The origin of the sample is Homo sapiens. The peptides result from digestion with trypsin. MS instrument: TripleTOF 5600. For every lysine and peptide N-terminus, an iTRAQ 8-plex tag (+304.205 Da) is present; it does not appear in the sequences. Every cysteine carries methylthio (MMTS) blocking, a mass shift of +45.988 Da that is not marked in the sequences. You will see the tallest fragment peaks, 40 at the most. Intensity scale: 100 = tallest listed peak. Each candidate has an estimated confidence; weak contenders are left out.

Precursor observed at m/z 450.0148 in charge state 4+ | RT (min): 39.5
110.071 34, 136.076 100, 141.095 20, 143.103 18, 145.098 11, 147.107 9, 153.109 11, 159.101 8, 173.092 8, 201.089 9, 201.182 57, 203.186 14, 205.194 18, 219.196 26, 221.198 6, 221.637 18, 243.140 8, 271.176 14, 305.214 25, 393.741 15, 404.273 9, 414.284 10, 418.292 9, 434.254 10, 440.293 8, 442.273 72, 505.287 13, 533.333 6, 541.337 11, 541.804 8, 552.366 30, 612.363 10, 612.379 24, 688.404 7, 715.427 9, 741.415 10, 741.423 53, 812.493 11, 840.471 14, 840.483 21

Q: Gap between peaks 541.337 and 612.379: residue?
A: The residue matching the gap of 71.042 is alanine (A), residue mass 71.037.

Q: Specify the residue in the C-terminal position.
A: K = lysine.

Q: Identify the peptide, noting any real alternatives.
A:
1. HVAEVLEYTK (confidence 0.99)

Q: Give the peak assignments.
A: [(136.076, "imm Y"), (442.273, "b1+"), (741.423, "b4+"), (110.071, "imm H"), (552.366, "y2+"), (305.214, "cleaved tag"), (612.379, "b3+"), (840.483, "b5+"), (221.637, "b1++"), (271.176, "b2++"), (812.493, "a5+"), (541.337, "b2+"), (414.284, "a1+"), (715.427, "y3+"), (541.804, "b7++")]

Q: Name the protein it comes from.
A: Eukaryotic translation initiation factor 2 subunit 1 (EIF2S1, P05198), residues 114 to 123.

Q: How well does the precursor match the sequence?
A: m/z (calc) = 450.0146; error = +0.4 ppm.

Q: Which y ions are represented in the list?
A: y2 and y3.